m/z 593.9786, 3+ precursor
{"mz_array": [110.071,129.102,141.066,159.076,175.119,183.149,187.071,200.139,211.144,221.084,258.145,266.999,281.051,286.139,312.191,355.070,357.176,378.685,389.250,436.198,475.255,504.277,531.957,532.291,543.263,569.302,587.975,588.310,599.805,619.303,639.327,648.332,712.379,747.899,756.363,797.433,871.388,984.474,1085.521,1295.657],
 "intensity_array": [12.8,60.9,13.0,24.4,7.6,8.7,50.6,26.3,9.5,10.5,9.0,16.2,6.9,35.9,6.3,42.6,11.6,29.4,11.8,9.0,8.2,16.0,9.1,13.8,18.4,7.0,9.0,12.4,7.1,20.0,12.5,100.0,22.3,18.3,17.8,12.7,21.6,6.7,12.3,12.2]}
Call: GEVAKPLTLDHDDLTR (confidence 0.99)
Formula: C76H126N22O27 | Precursor error: -1.3 ppm | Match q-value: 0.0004 | Protein: Protein-methionine-sulfoxide reductase catalytic subunit MsrP (msrP, Q8XB74) | Residues whose order the peaks leave open: G1-E2, L14-T15
Annotation:
immonium H 110.071
a2 159.076
y1 175.119
PL-28 internal 183.149
b2 187.071
AK internal 200.139
PL internal 211.144
a3 258.145
b3 286.139
PLT internal 312.191
b4 357.176
y6(2+) 378.685
y3 389.250
y7(2+) 436.198
y4 504.277
y14(3+) 531.957
y14(3+) isotope 532.291
y9(2+) 543.263
precursor-18(3+) 587.975
precursor-18(3+) isotope 588.310
y10(2+) 599.805
y5 619.303
y11-18(2+) 639.327
y11(2+) 648.332
y12(2+) 712.379
y13(2+) 747.899
y6 756.363
y14(2+) 797.433
y7 871.388
y8 984.474
y9 1085.521
y11 1295.657

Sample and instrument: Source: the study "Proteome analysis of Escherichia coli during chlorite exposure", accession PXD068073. Organism of origin: Escherichia coli. The digest was prepared with trypsin. Data acquired on Orbitrap Astral.